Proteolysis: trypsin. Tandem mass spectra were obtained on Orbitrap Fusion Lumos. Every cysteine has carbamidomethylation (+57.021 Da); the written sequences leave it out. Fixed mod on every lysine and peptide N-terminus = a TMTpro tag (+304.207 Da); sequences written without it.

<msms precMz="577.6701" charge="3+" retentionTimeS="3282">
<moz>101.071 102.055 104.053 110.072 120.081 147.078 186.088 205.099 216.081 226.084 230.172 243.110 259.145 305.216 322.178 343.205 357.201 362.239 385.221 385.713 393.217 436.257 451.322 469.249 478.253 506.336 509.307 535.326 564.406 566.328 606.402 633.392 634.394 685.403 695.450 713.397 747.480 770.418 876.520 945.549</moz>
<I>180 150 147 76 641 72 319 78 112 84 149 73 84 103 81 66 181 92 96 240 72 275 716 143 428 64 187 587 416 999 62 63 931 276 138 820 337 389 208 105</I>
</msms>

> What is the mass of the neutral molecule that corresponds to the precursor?
The calculation (m/z − 1.00728) × 3 returns 1729.988 Da.

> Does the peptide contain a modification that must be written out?
No modification to report.

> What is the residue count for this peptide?
Residues: 9.

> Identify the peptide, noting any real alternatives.
MVVLECMLK
ID confidence: high

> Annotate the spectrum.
{"451.322": "y(1)+", "564.406": "y(2)+", "695.450": "y(3)+", "436.257": "b(1)+", "535.326": "b(2)+", "634.394": "b(3)+", "747.480": "b(4)+", "876.520": "b(5)+", "606.402": "a(3)+", "102.055": "immonium E", "104.053": "immonium M", "305.216": "tag ion"}

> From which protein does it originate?
Sprouty-related, EVH1 domain-containing protein 1 (Spred1, Q924S8), residues 69 to 77.

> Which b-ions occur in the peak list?
b1, b2, b3, b4 and b5.

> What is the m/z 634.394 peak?
m/z: 634.394 | Ion: b(3)+ | Description: the first 3 residues (MVV), charge 1+

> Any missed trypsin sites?
It has none.